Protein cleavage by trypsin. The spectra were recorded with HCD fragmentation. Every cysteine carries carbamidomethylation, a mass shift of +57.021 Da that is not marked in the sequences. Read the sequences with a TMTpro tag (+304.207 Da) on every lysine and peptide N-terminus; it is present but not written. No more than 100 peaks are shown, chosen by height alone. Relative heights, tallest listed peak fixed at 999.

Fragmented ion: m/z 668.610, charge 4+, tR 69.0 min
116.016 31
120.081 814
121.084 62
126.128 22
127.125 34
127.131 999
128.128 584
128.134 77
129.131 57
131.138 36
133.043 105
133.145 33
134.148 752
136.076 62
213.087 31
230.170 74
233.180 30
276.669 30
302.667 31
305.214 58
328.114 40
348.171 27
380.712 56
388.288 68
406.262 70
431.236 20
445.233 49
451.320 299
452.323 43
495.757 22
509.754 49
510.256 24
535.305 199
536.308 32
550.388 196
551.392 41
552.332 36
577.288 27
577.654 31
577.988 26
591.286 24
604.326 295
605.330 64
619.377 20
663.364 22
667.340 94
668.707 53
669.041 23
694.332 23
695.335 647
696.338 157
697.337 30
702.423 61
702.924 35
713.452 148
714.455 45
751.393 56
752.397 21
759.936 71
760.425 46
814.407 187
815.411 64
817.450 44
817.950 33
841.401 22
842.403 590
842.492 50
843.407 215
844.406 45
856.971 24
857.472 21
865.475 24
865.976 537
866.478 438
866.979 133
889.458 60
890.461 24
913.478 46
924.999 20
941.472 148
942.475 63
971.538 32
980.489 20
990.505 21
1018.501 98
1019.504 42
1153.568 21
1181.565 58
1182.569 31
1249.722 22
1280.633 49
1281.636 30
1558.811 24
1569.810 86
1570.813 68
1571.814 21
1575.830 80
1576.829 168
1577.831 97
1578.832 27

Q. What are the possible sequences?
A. TECFVPDDKEEYVK, 0.99

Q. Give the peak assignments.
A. 451.320 [y1]; 550.388 [y2]; 713.452 [y3]; 842.492 [y4]; 971.538 [y5]; 702.423 [y6 2+]; 759.936 [y7 2+]; 817.450 [y8 2+]; 865.976 [y9 2+]; 577.654 [y9 3+]; 406.262 [b1]; 535.305 [b2]; 695.335 [b3]; 842.403 [b4]; 941.472 [b5]; 856.971 [y9-H2O 2+]; 814.407 [a4]; 913.478 [a5]; 213.087 [internal PD]; 328.114 [internal PDD]; 663.364 [internal DDK]; 889.458 [internal PDDKE]; 1018.501 [internal PDDKEE]; 120.081 [imm F]; 133.043 [imm C(cam)]; 136.076 [imm Y]; 305.214 [tag ion]; 126.128 [tag reporter]; 127.125 [tag reporter]; 127.131 [tag reporter]; 128.128 [tag reporter]; 128.134 [tag reporter]; 129.131 [tag reporter]; 131.138 [tag reporter]; 133.145 [tag reporter]; 134.148 [tag reporter]; 121.084 [imm F M+1]; 452.323 [y1 M+1]; 536.308 [b2 M+1]; 551.392 [y2 M+1]; 577.988 [y9 3+ M+1]; 696.338 [b3 M+1]; 697.337 [b3 M+2]; 702.924 [y6 2+ M+1]; 714.455 [y3 M+1]; 815.411 [a4 M+1]; 817.950 [y8 2+ M+1]; 843.407 [b4 M+1]; 844.406 [b4 M+2]; 857.472 [y9-H2O 2+ M+1]; 866.478 [y9 2+ M+1]; 866.979 [y9 2+ M+2]; 890.461 [internal PDDKE M+1]; 942.475 [b5 M+1]; 1019.504 [internal PDDKEE M+1]

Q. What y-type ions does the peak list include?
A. y1, y2, y3, y4, y5, y6, y7, y8 and y9.

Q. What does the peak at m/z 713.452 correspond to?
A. The signal at m/z 713.452 is annotated y3: the last 3 residues (YVK), charge 1+.

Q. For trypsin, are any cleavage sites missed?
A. The missed-cleavage count is 1, with no cut after K9.